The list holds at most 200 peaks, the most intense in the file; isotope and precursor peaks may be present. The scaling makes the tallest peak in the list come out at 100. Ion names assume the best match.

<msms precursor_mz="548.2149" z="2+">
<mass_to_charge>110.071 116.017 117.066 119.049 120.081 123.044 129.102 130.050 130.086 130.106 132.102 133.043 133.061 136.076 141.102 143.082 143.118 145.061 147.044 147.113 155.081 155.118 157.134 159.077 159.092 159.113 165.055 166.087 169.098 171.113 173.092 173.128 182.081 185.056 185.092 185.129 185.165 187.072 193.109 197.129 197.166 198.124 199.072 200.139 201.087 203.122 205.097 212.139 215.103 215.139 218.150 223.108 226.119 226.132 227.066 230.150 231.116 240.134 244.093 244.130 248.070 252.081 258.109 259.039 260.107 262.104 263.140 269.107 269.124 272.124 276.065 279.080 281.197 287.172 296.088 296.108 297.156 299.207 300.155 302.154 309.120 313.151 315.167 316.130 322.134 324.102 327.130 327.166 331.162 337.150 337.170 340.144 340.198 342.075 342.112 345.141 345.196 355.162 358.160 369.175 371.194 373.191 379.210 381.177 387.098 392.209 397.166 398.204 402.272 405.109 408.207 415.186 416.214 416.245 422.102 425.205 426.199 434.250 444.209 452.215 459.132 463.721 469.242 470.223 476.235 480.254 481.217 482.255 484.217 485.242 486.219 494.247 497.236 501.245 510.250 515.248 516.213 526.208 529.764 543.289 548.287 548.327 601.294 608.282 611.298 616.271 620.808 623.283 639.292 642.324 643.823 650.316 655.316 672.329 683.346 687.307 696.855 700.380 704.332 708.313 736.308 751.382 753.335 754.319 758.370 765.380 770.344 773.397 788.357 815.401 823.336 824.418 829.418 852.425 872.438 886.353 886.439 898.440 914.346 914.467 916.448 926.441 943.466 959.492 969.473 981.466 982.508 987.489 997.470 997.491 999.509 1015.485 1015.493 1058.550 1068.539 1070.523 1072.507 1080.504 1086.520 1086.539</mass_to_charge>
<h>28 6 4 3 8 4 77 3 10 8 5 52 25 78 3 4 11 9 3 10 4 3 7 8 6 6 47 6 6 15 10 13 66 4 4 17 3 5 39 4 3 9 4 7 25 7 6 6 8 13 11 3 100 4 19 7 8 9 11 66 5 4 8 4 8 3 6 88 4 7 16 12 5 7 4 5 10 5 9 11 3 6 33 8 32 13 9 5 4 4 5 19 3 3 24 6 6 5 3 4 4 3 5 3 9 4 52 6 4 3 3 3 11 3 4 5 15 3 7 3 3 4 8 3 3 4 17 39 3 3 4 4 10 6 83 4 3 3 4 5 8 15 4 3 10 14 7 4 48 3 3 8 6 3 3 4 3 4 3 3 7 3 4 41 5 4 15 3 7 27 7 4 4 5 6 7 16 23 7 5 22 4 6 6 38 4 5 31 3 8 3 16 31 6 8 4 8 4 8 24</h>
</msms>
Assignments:
- y1, 182.08
- y2, 342.11
- b2, 269.11
- b3, 340.14
- b4, 397.17
- b5, 510.25
- b6, 639.29
- b7, 754.32
- b8, 914.35
- y2-H2O, 324.10
- b3-H2O, 322.13
- b7-H2O, 736.31
- a5, 482.26
- a6, 611.30
- a8, 886.35
- int(MAG), 260.11
- int(GIE), 300.16
- int(IED), 358.16
- int(AGIE), 371.19
- int(MAGI), 373.19
- int(EDC(cam)-H2O), 387.10
- int(EDC(cam)), 405.11
- int(GIED), 415.19
- imm H, 110.07
- imm C(cam), 133.04
- imm Y, 136.08
Peptide call: HMAGIEDC(cam)Y
Reliability: very high, 99%
PTMs: carbamidomethylation on C8 | Mass error: -0.8 ppm | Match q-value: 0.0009 | Species: Caenorhabditis elegans | Measured neutral mass: 1094.415 Da | Residues the ladder does not order: H1-M2

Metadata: Sample organism: Caenorhabditis elegans. Recorded for this sample: strain: syp-4::ha(ie29); gfp::cosa-1(meIs8); genotype: HA-tagged SYP-4, GFP-tagged COSA-1; material: meiotic nuclei from germline; time: young adult (48 hours after L1); medium: peptone-enriched nematode growth medium with E. coli OP50; treatment: bait: anti-HA antibody (SYP-4::HA); extract: anti-HA immunoprecipitation, in-gel digestion. Digest: chymotrypsin.